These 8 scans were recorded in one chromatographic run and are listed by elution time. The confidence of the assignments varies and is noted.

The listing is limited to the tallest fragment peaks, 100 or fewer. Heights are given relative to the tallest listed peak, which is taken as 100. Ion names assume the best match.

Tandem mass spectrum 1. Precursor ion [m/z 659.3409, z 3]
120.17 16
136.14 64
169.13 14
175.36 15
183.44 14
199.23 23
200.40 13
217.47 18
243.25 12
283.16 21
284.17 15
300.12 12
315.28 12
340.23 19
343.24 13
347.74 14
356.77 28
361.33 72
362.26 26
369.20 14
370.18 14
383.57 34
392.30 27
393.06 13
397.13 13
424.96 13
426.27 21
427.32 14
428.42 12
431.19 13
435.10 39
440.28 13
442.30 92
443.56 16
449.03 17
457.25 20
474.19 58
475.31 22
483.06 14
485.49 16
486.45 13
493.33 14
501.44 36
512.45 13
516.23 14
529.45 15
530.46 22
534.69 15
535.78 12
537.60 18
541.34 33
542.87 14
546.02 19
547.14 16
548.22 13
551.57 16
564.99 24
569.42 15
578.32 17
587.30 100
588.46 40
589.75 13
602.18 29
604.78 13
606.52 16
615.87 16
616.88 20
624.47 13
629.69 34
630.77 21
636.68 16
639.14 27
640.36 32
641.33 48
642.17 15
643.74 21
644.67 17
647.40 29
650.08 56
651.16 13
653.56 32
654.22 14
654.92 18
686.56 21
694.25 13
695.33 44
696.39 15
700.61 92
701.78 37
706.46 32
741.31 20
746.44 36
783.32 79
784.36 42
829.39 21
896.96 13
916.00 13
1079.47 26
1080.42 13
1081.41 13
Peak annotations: y(3) 361.33, y(7) 783.32, y(14)(2+) 695.33, y(19)(3+) 640.36, b(5) 474.19, b(6) 587.30, b(8) 741.31, b(11)(2+) 512.45, y(6) or y(14)-H2O(2+) 686.56, precursor-H2O(3+) 653.56, imm F 120.17, b(5) iso1 475.31, b(6) iso1 588.46, y(7) iso1 784.36
Peptide: GFPGDIGPPGQGLPGPK(+43.01)GER (probable, 90%); or TFHDPNAIYSELILWR picked at isotope +1 (outside chance, 5%)
Modified residues: carbamylation on K17
Monoisotopic mass: 1974.9912 Da
Intensity explained: 24%
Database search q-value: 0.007
Protein match: Collagen alpha-2(IV) chain (Col4a2, P08122)

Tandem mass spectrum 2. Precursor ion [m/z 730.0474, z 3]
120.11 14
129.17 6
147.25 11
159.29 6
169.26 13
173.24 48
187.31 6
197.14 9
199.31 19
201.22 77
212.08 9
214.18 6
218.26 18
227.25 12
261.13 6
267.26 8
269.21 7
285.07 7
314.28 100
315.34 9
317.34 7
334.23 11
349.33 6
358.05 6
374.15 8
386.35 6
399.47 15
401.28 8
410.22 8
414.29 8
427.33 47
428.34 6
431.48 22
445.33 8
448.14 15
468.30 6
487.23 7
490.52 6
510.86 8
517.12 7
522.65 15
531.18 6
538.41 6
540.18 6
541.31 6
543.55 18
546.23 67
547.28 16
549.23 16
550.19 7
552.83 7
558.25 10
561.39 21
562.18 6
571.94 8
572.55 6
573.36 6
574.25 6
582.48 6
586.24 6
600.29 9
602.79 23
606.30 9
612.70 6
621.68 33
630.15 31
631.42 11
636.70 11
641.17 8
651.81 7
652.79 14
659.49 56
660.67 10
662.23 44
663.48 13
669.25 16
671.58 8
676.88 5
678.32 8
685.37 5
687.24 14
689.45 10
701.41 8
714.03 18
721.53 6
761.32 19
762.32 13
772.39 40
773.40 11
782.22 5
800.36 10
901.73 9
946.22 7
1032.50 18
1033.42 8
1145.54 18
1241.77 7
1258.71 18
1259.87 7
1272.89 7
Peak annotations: y(1) 147.25, y(5) 549.23, y(6) 662.23, y(7) 761.32, y(13)(2+) 685.37, b(5) 448.14, b(6) 561.39, b(7) 689.45, b(11)(2+) 571.94, b(13)(2+) 678.32, b(14)(2+) 714.03, y(5)-H2O 531.18, b(3)-H2O 212.08, b(8)-H2O 800.36, b(13)-H2O(2+) 669.25, y(12)(2+) or b(12)(2+) 621.68, imm F 120.11, y(5) iso1 550.19
Peptide: ASAFALQEQPVVNAVIDDATK picked at isotope +1 (favoured, 80%); or ASAFALQEQPVVN(+0.98)AVIDDATK (outside chance, 5%)
Protein match: Dihydrolipoyllysine-residue succinyltransferase component of 2-oxoglutarate dehydrogenase complex, mitochondrial (Dlst, Q9D2G2)

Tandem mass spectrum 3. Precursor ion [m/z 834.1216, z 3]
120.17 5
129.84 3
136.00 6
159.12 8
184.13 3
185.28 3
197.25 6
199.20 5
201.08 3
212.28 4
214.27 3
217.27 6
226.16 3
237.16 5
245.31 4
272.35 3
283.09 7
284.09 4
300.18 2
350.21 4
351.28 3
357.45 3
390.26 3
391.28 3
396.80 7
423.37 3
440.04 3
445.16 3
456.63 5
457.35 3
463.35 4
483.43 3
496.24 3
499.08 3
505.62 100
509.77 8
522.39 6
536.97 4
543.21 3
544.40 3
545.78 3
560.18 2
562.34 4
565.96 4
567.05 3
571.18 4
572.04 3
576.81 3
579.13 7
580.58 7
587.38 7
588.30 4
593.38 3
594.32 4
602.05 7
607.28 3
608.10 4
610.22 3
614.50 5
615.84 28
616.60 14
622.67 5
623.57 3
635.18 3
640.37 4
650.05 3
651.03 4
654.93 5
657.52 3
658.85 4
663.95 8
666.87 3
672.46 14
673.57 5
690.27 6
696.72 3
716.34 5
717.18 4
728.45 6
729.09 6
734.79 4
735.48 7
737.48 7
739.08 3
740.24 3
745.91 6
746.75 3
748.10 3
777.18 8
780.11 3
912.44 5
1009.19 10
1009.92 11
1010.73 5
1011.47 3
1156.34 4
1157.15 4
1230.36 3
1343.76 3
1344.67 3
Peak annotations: y(2) 272.35, y(5) 587.38, y(6) 716.34, y(8) 912.44, y(9) 1009.92, y(9)(2+) 505.62, b(2) 237.16, b(3) 350.21, b(7) 735.48, b(12)(2+) 615.84, b(13) 1343.76, b(13)(2+) 672.46, imm F 120.17, y(9) iso1 1010.73
Peptide: VHLTGINVNPNALFPPVEFPAPR picked at isotope +1 (probable, 85%)
Modified residues: none
Monoisotopic mass: 2498.3434 Da
Intensity explained: 36%
Protein match: Fatty acid synthase (Fasn, P19096)

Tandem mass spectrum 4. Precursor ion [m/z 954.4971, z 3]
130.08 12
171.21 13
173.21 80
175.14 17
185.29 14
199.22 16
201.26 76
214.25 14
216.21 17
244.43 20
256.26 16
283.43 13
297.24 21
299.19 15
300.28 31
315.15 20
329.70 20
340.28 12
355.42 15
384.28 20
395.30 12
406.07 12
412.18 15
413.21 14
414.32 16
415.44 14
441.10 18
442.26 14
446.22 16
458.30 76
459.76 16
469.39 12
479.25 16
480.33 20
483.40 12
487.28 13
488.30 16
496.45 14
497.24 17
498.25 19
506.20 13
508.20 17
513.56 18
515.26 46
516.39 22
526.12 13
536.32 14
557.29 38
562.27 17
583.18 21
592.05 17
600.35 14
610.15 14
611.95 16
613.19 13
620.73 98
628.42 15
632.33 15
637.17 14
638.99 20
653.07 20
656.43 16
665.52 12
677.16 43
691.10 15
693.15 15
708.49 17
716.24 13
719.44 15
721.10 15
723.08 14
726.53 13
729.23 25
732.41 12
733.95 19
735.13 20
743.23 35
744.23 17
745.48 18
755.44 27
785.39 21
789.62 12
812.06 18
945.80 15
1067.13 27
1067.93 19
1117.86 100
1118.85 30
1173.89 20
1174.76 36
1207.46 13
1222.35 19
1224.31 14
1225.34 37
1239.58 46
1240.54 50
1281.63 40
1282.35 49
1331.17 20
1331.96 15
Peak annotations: y(1) 175.14, y(3) 458.30, y(4) 557.29, y(5) 656.43, y(6) 743.23, y(11) 1239.58, y(12)(2+) 677.16, y(20)(2+) 1067.13, y(21)(2+) 1117.86, y(24)(2+) 1281.63, y(25)(2+) 1331.17, b(2) 201.26, b(3) 300.28, b(4) 414.32, b(5) 515.26, b(6) 628.42, b(15)(2+) 755.44, b(16)(2+) 812.06, b(5)-H2O 497.24, b(5)-NH3 498.25, a(2) 173.21, y(6) iso1 744.23
Peptide: TVVNTITGSTNVGDQLPTGQLSVVPWR + a sodium ion in place of a proton (+21.982 Da) (site open) (probable, 90%)
Protein match: AP-3 complex subunit mu-2 (Ap3m2, Q8R2R9)

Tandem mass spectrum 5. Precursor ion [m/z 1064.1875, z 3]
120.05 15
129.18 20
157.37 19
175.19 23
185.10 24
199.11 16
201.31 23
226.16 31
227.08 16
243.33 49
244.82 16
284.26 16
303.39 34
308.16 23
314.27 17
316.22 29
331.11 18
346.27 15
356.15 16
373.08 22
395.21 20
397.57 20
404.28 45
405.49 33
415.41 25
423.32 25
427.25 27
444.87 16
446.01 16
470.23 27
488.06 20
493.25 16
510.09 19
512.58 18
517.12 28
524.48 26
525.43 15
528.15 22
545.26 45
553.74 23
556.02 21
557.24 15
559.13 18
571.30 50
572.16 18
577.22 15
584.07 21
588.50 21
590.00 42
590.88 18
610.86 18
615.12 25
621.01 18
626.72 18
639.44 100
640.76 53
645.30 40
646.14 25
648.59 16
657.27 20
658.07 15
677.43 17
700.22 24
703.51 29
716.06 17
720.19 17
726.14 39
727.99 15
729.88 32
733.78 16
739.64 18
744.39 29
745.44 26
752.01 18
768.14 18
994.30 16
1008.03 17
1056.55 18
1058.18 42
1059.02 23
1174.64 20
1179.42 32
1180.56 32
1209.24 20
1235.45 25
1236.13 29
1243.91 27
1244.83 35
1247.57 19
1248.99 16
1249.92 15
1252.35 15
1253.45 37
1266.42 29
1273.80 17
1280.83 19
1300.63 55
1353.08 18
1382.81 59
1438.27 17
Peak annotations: y(1) 175.19, y(2) 303.39, y(3) 404.28, y(4) 517.12, y(5) 645.30, y(6) 744.39, y(10) 1266.42, y(11)(2+) 677.43, y(19)(2+) 1179.42, y(20)(2+) 1243.91, y(21)(2+) 1300.63, b(2) 185.10, b(4) 427.25, b(6) 703.51, precursor-H2O(3+) 1058.18, imm F 120.05
Peptide: LANQYLEC(+57.02)LVLDKFESYDDEVQLTQR picked at isotope +1 (probable, 90%)
Modified residues: carbamidomethylation on C8
Monoisotopic mass: 3188.5336 Da
Intensity explained: 20%
Protein match: Retinal-specific phospholipid-transporting ATPase ABCA4 (Abca4, O35600)

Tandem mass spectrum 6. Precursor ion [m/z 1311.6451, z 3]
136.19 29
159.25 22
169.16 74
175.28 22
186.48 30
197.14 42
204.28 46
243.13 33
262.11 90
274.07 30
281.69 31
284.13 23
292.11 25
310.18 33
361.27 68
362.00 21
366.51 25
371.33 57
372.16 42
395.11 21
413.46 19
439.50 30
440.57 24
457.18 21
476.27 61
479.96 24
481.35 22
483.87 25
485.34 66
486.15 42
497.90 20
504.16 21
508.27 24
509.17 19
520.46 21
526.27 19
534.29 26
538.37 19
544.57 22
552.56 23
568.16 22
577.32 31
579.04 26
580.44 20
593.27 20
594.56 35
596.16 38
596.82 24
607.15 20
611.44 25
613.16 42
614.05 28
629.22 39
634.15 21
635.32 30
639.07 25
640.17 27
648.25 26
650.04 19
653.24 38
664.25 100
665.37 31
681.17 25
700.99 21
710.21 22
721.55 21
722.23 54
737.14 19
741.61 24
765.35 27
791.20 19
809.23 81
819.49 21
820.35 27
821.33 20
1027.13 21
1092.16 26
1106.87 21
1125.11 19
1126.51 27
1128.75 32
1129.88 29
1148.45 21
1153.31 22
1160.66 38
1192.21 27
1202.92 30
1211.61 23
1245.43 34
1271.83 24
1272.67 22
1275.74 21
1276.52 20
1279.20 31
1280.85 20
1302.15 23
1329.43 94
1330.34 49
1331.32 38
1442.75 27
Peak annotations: y(2) 262.11, y(3) 361.27, y(4) 476.27, y(5) 577.32, y(6) 664.25, y(7) 765.35, y(13) 1329.43, y(14) 1442.75, y(22)(2+) 1126.51, b(3) 284.13, b(4) 371.33, b(7) 596.16, b(8) 653.24, b(9) 710.21, b(10) 809.23, b(26)(2+) 1245.43, b(27)(2+) 1302.15, b(8)-H2O 635.32, imm Y 136.19, y(6) iso1 665.37, y(13) iso1 1330.34
Peptide: AVLSGPAGGVVGYSTTTYQLEGGQPVIGFDMGGTSTDVSR picked at isotope +1 (probable, 90%)
Modified residues: none
Monoisotopic mass: 3930.8946 Da
Intensity explained: 31%
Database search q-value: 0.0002
Protein match: 5-oxoprolinase (Oplah, Q8K010)

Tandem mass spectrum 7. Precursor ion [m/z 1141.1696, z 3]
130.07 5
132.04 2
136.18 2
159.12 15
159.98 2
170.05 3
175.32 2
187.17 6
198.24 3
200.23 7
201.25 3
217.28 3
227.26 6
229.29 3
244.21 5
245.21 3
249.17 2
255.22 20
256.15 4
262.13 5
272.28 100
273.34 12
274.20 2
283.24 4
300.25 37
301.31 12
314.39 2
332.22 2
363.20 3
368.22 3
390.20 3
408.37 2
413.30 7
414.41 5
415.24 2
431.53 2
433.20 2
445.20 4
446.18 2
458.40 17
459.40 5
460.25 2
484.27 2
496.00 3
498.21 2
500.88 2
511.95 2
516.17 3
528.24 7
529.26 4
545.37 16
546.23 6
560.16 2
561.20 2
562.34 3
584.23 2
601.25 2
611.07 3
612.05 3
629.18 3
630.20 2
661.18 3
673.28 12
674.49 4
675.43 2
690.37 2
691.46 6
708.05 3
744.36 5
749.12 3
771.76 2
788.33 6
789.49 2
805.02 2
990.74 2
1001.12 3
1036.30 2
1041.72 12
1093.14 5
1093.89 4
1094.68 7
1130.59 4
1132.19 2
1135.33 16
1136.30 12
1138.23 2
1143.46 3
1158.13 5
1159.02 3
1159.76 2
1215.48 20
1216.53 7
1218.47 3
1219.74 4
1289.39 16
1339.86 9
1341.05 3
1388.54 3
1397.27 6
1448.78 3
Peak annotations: y(2) 262.13, y(4) 458.40, y(5) 545.37, y(6) 673.28, y(7) 788.33, y(17)(2+) 1001.12, y(20)(2+) 1215.48, y(21)(2+) 1289.39, y(22)(2+) 1339.86, y(23)(2+) 1397.27, y(26)(3+) 1041.72, b(2) 300.25, b(3) 413.30, b(6) 744.36, y(2)-H2O 244.21, a(2) 272.28, precursor-H2O(3+) 1135.33, imm Y 136.18, imm W 159.12, y(4) iso1 459.40, y(5) iso1 546.23, y(7) iso1 789.49
Peptide: WILDTDTFNEWMN(+0.98)EEDYEVSDDKSPVSR (uncertain, 45%); or WILDTDTFN(+0.98)EWMNEEDYEVSDDKSPVSR (outside chance, 30%)

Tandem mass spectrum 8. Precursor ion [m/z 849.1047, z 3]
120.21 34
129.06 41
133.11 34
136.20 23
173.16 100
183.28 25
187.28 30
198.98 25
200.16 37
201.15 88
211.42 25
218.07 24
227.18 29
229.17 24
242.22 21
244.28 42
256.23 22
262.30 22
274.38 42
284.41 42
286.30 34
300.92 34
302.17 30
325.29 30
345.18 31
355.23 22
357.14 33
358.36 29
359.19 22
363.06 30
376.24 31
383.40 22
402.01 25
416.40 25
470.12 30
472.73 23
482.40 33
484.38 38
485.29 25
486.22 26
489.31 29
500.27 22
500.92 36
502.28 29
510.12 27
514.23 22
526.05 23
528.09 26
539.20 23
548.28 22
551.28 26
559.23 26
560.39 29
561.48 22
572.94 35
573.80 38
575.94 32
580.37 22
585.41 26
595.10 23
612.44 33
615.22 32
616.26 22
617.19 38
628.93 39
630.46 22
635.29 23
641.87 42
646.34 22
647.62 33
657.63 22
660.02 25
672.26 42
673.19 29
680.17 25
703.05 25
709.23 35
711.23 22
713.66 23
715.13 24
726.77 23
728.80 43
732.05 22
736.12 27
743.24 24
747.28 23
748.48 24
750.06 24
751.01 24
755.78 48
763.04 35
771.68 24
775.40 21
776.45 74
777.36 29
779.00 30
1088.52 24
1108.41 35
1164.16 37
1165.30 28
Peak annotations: y(2) 218.07, y(4) 376.24, y(5) 489.31, y(8) 776.45, y(11) 1088.52, y(21)(2+) 1108.41, b(2) 201.15, b(5) 502.28, b(6) 615.22, b(12)(2+) 672.26, b(13)(2+) 728.80, b(22)(2+) 1164.16, y(1)-H2O 129.06, y(2)-H2O 200.16, a(2) 173.16, y(8) iso1 777.36
Peptide: SLEGDLEDLKDQIAQLEASLSAAK picked at isotope +1 (favoured, 80%); or SLEGDLEDLKDQIAQ(+0.98)LEASLSAAK (outside chance, 5%)
Protein match: Lamin-B1 (Lmnb1, P14733)

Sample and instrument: Taxon: Mus musculus. Sample conditions: material: retina; genotype: RhoP23H/WT heterozygous; health: retinitis pigmentosa model (autosomal dominant). Proteins were proteolysed with trypsin. The measurements used Orbitrap Fusion Lumos as the mass spectrometer and HCD for fragmentation. MS2 resolution: low (0.5 m/z tolerance).